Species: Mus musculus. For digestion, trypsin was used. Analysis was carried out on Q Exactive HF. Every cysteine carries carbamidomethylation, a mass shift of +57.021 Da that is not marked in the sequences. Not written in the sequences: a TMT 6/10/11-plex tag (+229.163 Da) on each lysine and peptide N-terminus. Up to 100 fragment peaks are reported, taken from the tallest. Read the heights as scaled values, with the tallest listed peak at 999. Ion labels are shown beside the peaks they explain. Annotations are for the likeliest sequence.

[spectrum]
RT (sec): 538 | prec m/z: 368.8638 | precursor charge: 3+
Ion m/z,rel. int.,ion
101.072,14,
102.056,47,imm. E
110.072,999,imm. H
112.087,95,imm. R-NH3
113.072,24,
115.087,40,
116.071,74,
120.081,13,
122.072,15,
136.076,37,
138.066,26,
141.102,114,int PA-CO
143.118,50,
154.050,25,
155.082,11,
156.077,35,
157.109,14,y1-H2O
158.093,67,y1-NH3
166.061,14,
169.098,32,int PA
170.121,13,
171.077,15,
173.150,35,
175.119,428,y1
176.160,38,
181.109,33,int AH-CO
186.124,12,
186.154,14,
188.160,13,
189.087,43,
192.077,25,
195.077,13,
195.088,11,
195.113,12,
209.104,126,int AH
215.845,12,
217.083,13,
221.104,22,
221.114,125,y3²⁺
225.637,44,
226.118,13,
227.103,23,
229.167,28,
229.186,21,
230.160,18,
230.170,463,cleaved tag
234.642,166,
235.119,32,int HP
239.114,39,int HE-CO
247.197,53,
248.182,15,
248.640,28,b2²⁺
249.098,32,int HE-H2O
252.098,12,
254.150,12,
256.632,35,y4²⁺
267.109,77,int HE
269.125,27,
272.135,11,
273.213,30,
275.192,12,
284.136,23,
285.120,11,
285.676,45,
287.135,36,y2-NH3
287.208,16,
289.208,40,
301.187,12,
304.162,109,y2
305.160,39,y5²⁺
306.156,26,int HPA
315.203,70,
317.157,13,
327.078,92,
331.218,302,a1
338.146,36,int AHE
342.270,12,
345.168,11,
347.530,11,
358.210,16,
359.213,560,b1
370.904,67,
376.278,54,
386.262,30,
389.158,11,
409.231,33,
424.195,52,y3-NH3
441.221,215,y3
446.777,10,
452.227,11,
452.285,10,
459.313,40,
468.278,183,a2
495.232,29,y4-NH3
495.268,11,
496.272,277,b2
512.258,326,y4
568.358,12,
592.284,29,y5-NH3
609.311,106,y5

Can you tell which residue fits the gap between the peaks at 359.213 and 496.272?
That is a gap of 137.059, so it matches histidine (H) (residue mass 137.059).

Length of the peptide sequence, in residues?
7 residues.

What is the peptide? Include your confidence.
EHPAHER
Probability: 99%
Other candidates: none

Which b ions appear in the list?
b1 and b2.

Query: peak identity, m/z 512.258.
The annotation at m/z 512.258 is y4, which stands for the last 4 residues (AHER), charge 1+.

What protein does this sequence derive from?
Coatomer subunit beta (Copb1, Q9JIF7), residues 310 to 316.